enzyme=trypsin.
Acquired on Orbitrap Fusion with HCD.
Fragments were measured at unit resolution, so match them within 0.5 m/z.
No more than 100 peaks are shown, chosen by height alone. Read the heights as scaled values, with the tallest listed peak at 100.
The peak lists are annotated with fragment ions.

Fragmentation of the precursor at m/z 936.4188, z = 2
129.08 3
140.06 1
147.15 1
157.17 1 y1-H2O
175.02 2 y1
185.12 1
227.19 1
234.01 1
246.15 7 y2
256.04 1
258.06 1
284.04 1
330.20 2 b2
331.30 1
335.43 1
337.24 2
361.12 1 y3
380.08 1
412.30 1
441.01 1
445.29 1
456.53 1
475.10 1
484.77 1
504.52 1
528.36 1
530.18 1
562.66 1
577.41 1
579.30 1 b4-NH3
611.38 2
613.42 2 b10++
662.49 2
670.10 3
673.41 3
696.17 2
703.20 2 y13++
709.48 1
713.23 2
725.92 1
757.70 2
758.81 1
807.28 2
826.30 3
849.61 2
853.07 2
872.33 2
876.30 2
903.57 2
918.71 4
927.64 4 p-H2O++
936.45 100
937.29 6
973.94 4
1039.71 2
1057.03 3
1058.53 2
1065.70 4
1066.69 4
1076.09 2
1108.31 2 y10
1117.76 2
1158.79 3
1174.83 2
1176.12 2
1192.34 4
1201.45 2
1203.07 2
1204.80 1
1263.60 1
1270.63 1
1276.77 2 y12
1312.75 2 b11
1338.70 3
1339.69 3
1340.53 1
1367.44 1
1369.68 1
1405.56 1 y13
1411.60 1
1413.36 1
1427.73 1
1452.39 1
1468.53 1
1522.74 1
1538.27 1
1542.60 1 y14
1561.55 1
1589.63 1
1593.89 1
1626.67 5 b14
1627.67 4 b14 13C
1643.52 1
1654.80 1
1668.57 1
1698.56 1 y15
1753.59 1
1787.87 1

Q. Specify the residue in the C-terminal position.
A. R, that is, arginine.

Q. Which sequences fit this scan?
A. [Acetyl]-MRHEAPMQMASAQDAR, 99%

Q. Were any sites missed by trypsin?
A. missed=1; after R2.

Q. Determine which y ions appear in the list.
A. y1, y2, y3, y10, y12, y13, y14 and y15.

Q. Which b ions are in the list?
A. b2, b10, b11 and b14.